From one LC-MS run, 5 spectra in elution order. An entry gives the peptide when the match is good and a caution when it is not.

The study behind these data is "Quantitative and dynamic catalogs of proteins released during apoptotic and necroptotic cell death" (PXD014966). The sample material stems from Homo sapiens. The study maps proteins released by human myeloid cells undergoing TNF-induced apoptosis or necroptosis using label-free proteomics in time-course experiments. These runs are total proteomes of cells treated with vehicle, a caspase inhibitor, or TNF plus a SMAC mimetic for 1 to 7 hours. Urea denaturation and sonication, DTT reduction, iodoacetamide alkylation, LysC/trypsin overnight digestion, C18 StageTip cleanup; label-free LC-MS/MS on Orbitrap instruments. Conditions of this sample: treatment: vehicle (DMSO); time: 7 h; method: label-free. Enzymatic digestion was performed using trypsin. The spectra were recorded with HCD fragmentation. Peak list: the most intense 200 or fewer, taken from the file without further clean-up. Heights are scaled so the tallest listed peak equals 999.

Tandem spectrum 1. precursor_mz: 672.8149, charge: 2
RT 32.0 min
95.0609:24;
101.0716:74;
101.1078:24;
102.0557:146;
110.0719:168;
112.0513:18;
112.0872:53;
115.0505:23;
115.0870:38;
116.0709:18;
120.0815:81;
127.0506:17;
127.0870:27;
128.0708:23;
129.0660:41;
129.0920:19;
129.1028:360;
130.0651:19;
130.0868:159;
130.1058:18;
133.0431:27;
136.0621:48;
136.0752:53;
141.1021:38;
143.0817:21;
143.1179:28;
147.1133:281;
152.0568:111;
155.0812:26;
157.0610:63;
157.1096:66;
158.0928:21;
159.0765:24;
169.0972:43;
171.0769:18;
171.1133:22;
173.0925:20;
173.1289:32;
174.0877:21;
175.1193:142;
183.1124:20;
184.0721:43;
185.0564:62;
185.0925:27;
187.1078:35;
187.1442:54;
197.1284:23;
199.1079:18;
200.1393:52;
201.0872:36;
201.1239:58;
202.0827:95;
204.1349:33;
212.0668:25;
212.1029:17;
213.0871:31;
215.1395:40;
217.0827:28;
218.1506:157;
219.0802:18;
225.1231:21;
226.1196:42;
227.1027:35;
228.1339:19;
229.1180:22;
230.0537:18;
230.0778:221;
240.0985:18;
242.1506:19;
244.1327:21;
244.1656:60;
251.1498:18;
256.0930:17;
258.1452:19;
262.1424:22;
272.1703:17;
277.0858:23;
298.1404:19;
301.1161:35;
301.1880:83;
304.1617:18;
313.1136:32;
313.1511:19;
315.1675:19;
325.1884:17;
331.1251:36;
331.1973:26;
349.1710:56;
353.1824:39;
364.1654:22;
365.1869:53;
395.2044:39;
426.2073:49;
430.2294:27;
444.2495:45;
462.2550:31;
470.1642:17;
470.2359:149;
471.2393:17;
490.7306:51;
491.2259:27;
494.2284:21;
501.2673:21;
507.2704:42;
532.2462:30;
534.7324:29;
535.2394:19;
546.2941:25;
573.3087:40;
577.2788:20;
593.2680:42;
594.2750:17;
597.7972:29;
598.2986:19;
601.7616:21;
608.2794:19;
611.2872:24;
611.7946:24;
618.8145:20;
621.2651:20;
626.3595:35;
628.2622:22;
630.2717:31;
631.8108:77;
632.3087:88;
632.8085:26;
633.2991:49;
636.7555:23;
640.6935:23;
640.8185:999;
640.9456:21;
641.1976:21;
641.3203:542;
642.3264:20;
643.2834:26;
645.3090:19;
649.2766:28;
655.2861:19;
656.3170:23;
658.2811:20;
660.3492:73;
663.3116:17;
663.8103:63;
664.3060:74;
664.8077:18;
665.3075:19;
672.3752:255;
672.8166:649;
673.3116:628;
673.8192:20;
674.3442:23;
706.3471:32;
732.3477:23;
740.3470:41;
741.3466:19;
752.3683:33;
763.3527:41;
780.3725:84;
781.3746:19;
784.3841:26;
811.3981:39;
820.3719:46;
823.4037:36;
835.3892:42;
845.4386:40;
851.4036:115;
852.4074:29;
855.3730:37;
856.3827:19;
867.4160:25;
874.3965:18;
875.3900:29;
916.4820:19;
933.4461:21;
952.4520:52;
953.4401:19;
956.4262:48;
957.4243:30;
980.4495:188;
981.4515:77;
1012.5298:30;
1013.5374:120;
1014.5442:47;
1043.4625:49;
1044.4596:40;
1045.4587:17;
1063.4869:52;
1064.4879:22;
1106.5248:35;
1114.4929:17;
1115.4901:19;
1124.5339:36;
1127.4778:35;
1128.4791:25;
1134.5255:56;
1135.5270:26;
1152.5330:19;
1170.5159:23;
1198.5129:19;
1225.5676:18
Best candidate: RPTDYFAEM(+15.99)AK - confident
Elemental formula: C59H89N15O19S | Taxon: Homo sapiens | Neutral mass: 1343.615 Da
Fragment matches:
147.1133	y1
218.1506	y2
365.1869	y3
494.2284	y4
875.3900	y7
470.2359	b4
633.2991	b5
780.3725	b6
851.4036	b7
426.2073	b7^2
980.4495	b8
490.7306	b8^2
1127.4778	b9
1198.5129	b10
129.1028	y1-H2O
130.0868	y1-NH3
200.1393	y2-H2O
201.1239	y2-NH3
301.1880	y3-CH4SO
430.2294	y4-CH4SO
501.2673	y5-CH4SO
811.3981	y7-CH4SO
1124.5339	y10-CH4SO
1170.5159	y10-H2O
763.3527	b6-NH3
1063.4869	b9-CH4SO
1134.5255	b10-CH4SO
952.4520	a8
640.8185	precursor-CH4SO^2
663.8103	precursor-H2O^2
664.3060	precursor-NH3^2
672.8166	precursor^2
101.1078	Imm-K
102.0557	Imm-E
112.0872	Imm-R-NH3
120.0815	Imm-F
136.0752	Imm-Y
130.1058	y1-H2O+i
471.2393	b4+i
641.3203	precursor-CH4SO^2+i
664.8077	precursor-NH3^2+i
665.3075	precursor-NH3^2+2i
781.3746	b6+i
852.4074	b7+i
981.4515	b8+i
1064.4879	b9-CH4SO+i
1128.4791	b9+i
1135.5270	b10-CH4SO+i

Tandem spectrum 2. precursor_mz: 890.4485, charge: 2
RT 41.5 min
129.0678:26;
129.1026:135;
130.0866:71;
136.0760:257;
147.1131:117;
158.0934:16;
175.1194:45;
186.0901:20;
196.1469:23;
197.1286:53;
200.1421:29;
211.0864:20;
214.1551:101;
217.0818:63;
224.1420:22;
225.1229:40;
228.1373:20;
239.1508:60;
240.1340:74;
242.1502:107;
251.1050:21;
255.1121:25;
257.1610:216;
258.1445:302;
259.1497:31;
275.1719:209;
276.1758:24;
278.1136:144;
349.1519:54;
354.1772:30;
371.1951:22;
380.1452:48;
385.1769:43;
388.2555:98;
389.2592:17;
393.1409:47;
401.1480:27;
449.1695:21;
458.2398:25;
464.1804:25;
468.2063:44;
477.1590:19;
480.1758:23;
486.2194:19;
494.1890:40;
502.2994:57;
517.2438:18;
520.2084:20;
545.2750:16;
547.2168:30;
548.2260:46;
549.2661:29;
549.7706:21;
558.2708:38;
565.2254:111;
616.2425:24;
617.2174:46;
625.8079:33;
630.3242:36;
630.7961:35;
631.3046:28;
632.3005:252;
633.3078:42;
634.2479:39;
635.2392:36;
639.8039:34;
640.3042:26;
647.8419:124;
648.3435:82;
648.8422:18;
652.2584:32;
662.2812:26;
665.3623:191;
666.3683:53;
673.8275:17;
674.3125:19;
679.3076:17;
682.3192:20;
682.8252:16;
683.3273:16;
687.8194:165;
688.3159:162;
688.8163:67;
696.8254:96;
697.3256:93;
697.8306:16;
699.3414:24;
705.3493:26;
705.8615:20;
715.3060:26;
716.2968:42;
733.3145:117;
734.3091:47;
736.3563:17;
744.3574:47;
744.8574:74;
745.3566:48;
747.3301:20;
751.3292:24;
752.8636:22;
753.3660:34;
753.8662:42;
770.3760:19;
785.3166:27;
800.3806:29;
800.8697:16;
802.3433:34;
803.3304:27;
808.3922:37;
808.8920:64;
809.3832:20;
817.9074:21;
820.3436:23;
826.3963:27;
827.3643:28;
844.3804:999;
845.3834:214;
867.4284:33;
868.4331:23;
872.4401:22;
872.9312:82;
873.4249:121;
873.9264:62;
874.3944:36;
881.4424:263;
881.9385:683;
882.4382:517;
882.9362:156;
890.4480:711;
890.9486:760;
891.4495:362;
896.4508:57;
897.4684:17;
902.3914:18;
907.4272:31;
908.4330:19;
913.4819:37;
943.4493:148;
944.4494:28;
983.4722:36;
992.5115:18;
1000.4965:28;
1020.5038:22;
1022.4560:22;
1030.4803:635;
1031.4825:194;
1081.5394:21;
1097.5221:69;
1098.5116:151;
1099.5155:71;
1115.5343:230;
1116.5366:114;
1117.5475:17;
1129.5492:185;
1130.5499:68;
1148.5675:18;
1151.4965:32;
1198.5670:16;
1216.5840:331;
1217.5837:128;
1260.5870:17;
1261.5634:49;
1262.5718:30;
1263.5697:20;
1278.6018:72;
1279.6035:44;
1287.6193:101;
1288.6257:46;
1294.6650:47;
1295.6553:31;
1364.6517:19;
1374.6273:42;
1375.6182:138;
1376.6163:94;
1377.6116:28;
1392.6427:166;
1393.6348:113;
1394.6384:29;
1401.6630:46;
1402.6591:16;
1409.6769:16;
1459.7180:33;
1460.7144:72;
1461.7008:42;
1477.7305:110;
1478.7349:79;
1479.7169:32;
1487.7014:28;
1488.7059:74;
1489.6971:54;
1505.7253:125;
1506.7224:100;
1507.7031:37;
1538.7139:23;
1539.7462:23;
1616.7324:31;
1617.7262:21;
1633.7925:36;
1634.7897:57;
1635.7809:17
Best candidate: QLEDGRTLSDYNIQK - confident
Elemental formula: C75H122N22O28 | Neutral mass: 1778.882 Da
Fragment matches:
147.1131	y1
275.1719	y2
388.2555	y3
502.2994	y4
665.3623	y5
867.4284	y7
647.8419	y11^2
705.3493	y12^2
242.1502	b2
371.1951	b3
486.2194	b4
699.3414	b6
913.4819	b8
1115.5343	b10
558.2708	b10^2
1278.6018	b11
639.8039	b11^2
1392.6427	b12
696.8254	b12^2
1505.7253	b13
753.3660	b13^2
1633.7925	b14
129.1026	y1-H2O
130.0866	y1-NH3
257.1610	y2-H2O
258.1445	y2-NH3
817.9074	y14-NH3^2
224.1420	b2-H2O
225.1229	b2-NH3
468.2063	b4-H2O
682.3192	b6-NH3
896.4508	b8-NH3
983.4722	b9-NH3
1097.5221	b10-H2O
1098.5116	b10-NH3
549.2661	b10-H2O^2
1260.5870	b11-H2O
1261.5634	b11-NH3
630.7961	b11-H2O^2
1374.6273	b12-H2O
1375.6182	b12-NH3
687.8194	b12-H2O^2
1487.7014	b13-H2O
1488.7059	b13-NH3
744.3574	b13-H2O^2
744.8574	b13-NH3^2
808.3922	b14-H2O^2
214.1551	a2
1364.6517	a12
1477.7305	a13
881.4424	precursor-H2O^2
881.9385	precursor-NH3^2
890.4480	precursor^2
278.1136	internal-YN
393.1409	internal-DYN
480.1758	internal-SDYN
136.0760	Imm-Y
259.1497	y2-NH3+i
276.1758	y2+i
389.2592	y3+i
549.7706	b10-H2O^2+i
640.3042	b11^2+i
648.3435	y11^2+i
648.8422	y11^2+2i
666.3683	y5+i
683.3273	b6-NH3+i
688.3159	b12-H2O^2+i
688.8163	b12-H2O^2+2i
697.3256	b12^2+i
697.8306	b12^2+2i
745.3566	b13-NH3^2+i
753.8662	b13^2+i
808.8920	b14-H2O^2+i
868.4331	y7+i
882.4382	precursor-NH3^2+i
882.9362	precursor-NH3^2+2i
890.9486	precursor^2+i
891.4495	precursor^2+2i
1099.5155	b10-NH3+i
1116.5366	b10+i
1117.5475	b10+2i
1262.5718	b11-NH3+i
1263.5697	b11-NH3+2i
1279.6035	b11+i
1376.6163	b12-NH3+i
1377.6116	b12-NH3+2i
1393.6348	b12+i
1394.6384	b12+2i
1478.7349	a13+i
1489.6971	b13-NH3+i
1506.7224	b13+i
1634.7897	b14+i
1635.7809	b14+2i
Looks chimeric with: TDYNASVSVPDSSGPER, charge 2, m/z 890.90; its peaks: y1 175.1194, b2 217.0818, b3 380.1452, y4 458.2398, b4 494.1890, b5 565.2254, y6 632.3005, b6 652.2584, y7 747.3301, b7 751.3292, y8 844.3804, y9 943.4493, y10 1030.4803, y11 1129.5492, y12 1216.5840, y13 1287.6193, y14 1401.6630

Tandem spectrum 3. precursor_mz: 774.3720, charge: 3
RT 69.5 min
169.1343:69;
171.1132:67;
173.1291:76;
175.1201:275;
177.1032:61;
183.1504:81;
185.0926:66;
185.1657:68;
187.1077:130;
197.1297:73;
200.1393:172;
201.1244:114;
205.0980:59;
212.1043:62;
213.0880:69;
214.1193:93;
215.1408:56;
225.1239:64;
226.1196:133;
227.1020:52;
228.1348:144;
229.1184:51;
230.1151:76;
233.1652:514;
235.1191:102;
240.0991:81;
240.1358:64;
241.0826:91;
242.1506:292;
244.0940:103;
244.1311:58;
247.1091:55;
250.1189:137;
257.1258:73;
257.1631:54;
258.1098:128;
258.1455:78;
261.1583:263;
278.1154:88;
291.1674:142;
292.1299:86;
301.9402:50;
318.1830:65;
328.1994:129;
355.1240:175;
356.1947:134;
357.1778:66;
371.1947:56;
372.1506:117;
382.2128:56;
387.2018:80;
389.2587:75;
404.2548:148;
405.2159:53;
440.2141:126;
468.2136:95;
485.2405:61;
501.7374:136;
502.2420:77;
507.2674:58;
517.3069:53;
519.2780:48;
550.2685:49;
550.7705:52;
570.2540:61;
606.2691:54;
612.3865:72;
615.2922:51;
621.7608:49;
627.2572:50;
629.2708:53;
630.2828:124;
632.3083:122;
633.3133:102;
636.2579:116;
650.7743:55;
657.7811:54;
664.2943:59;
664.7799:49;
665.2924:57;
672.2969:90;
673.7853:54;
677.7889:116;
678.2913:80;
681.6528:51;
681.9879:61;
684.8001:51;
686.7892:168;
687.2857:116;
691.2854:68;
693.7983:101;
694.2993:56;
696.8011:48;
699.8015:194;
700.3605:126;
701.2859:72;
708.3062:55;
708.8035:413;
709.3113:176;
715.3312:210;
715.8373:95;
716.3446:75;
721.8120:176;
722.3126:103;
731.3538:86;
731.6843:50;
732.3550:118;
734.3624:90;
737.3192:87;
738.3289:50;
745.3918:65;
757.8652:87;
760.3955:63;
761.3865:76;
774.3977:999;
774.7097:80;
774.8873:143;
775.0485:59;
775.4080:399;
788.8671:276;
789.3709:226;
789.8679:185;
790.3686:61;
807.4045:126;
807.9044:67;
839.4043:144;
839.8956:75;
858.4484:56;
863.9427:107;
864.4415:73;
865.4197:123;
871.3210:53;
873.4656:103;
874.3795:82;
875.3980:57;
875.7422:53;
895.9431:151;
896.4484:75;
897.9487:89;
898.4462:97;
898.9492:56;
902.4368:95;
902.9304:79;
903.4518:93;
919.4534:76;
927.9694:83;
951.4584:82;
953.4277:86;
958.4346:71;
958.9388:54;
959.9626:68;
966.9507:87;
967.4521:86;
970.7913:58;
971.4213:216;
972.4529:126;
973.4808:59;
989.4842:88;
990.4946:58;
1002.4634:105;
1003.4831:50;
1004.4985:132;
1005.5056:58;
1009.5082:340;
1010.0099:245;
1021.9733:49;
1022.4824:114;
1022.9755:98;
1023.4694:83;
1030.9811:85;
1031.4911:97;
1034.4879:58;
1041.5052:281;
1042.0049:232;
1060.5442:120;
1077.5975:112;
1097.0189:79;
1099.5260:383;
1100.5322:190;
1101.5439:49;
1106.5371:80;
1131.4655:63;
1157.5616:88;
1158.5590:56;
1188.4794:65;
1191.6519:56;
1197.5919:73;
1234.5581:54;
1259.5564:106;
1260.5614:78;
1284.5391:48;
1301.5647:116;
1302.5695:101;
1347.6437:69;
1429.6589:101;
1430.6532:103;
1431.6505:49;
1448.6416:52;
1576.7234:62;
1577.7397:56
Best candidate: unidentified
Neutral mass: 2320.094 Da

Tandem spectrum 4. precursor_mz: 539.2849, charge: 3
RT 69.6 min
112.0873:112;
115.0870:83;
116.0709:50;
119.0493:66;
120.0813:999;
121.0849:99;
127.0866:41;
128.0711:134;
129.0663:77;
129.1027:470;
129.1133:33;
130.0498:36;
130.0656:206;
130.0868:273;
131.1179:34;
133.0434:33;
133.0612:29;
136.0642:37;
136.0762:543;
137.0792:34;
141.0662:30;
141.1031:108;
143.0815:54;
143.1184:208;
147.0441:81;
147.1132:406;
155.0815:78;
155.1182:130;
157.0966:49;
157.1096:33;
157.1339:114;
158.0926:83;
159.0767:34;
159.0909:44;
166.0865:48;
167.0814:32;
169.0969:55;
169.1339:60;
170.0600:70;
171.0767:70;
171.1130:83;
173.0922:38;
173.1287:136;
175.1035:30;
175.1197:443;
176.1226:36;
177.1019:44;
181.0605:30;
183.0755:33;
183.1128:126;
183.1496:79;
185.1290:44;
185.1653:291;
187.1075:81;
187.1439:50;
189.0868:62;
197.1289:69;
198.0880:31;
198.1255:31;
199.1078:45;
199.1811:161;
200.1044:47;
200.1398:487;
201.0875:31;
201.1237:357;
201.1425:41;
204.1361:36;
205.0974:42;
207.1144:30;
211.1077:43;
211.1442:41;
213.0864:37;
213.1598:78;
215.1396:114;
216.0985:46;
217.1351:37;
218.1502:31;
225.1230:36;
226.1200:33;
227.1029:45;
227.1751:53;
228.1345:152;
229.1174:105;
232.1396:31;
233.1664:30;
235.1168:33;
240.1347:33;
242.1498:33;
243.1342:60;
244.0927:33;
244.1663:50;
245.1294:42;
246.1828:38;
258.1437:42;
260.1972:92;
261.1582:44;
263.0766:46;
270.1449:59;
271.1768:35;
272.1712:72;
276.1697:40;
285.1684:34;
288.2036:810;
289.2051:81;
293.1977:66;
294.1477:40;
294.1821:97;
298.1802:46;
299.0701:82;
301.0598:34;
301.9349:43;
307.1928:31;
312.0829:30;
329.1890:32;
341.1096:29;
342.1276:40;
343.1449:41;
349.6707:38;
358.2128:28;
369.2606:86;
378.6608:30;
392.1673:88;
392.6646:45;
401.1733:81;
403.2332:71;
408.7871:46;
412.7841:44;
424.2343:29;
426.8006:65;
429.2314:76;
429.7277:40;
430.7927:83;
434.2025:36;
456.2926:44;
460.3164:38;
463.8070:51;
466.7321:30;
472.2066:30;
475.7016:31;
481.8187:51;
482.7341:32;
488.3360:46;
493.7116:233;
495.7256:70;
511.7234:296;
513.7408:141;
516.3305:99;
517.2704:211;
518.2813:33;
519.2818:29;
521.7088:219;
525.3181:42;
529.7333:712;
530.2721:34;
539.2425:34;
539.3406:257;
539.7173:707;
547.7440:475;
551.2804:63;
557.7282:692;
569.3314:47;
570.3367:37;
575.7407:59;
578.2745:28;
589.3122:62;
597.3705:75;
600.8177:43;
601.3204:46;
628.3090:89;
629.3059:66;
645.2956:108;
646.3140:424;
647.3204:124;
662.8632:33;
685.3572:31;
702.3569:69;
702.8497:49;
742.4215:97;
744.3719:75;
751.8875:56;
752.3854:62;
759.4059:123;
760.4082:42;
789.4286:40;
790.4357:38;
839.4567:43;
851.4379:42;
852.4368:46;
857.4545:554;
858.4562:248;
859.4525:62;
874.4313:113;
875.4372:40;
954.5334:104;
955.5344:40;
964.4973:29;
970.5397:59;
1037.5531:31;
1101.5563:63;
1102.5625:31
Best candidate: LVRFPEDLENDIR - confident
Elemental formula: C71H114N20O23 | Taxon: Homo sapiens | Neutral mass: 1614.833 Da
Fragment matches:
175.1197	y1
288.2036	y2
403.2332	y3
517.2704	y4
646.3140	y5
759.4059	y6
874.4313	y7
702.3569	y11^2
751.8875	y12^2
213.1598	b2
369.2606	b3
516.3305	b4
307.1928	b5^2
742.4215	b6
857.4545	b7
429.2314	b7^2
970.5397	b8
157.1096	y1-H2O
158.0926	y1-NH3
271.1768	y2-NH3
628.3090	y5-H2O
839.4567	b7-H2O
185.1653	a2
488.3360	a4
472.2066	internal-DLEN
530.2721	internal-RFPE
112.0873	Imm-R-NH3
120.0813	Imm-F
129.1133	Imm-R
121.0849	Imm-F+i
176.1226	y1+i
289.2051	y2+i
647.3204	y5+i
752.3854	y12^2+i
760.4082	y6+i
858.4562	b7+i
859.4525	b7+2i
875.4372	y7+i

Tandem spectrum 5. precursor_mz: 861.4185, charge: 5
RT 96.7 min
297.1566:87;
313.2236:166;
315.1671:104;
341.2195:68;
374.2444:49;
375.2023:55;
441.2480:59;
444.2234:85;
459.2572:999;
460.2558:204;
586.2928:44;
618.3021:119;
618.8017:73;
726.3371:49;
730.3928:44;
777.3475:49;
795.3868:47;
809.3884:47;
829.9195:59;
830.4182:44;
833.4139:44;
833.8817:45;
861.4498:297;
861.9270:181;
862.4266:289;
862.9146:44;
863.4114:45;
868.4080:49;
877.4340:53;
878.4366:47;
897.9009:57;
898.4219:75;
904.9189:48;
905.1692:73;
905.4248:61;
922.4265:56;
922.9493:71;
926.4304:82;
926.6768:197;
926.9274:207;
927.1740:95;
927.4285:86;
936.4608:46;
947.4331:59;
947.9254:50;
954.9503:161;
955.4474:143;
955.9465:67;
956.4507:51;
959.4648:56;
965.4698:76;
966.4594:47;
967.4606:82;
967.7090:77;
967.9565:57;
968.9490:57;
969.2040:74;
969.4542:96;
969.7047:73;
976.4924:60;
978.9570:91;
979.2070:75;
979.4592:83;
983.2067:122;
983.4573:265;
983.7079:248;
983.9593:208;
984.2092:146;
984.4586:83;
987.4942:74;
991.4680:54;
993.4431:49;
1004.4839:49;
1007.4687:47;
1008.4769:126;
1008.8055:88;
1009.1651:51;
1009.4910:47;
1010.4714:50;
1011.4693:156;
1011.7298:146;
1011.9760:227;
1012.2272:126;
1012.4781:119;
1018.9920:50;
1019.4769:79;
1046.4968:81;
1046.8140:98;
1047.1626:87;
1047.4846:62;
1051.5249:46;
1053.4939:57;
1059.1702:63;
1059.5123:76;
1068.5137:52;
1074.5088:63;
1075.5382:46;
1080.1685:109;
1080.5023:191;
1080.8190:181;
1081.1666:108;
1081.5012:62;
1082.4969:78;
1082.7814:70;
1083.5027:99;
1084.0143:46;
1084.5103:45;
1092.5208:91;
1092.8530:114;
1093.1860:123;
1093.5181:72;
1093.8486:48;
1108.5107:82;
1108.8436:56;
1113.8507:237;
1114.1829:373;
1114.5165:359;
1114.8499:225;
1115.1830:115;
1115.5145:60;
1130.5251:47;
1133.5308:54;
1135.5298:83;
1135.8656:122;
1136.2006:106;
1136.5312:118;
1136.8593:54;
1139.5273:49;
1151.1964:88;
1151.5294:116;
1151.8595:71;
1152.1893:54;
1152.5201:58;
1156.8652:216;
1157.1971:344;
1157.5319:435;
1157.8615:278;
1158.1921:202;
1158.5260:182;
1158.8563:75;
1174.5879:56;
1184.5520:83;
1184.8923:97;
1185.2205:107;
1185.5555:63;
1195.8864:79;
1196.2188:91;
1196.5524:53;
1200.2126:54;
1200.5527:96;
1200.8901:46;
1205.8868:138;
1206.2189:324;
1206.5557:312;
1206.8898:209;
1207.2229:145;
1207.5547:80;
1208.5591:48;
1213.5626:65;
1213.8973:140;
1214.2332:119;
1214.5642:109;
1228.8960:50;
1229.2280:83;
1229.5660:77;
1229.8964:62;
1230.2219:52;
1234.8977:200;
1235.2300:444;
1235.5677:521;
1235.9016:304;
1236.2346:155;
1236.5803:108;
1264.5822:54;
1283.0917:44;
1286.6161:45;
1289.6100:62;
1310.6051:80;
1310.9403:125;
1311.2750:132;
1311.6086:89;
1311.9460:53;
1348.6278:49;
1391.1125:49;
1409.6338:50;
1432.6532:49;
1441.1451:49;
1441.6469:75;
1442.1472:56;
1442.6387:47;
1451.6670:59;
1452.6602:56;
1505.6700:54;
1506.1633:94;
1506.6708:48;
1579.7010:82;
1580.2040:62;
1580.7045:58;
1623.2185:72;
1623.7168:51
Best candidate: LFIGGLSFETTDESLRSHFEQWGTLTDC(+57.02)VVM(+15.99)RDPNTK - probable
Elemental formula: C188H288N50O62S2 | Neutral mass: 4302.056 Da
Fragment matches:
459.2572	y4
730.3928	y6
877.4340	y7
976.4924	y8
618.3021	y10^2
1451.6670	y12
726.3371	y12^2
833.4139	y14^2
954.9503	y16^2
1018.9920	y17^2
1083.5027	y18^2
898.4219	y22^3
1046.4968	y26^3
1080.1685	y27^3
1113.8507	y28^3
1156.8652	y29^3
1205.8868	y30^3
1234.8977	y31^3
1310.6051	y34^3
809.3884	y35^5
374.2444	b3
441.2480	y4-H2O
959.4648	y8-NH3
1286.6161	y11-CH4SO
922.9493	y16-CH4SO^2
1010.4714	y17-NH3^2
1074.5088	y18-H2O^2
987.4942	b18-NH3^2
315.1671	internal-GGLS
341.2195	internal-IGGL
375.2023	internal-FIGG
618.8017	y10^2+i
878.4366	y7+i
955.4474	y16^2+i
955.9465	y16^2+2i
956.4507	y16^2+3i
1080.5023	y27^3+i
1114.1829	y28^3+i
1114.5165	y28^3+2i
1114.8499	y28^3+3i
1157.1971	y29^3+i
1157.5319	y29^3+2i
1157.8615	y29^3+3i
1206.2189	y30^3+i
1206.5557	y30^3+2i
1206.8898	y30^3+3i
1235.2300	y31^3+i
1235.5677	y31^3+2i
1235.9016	y31^3+3i
1310.9403	y34^3+i
1311.2750	y34^3+2i
1311.6086	y34^3+3i
1452.6602	y12+i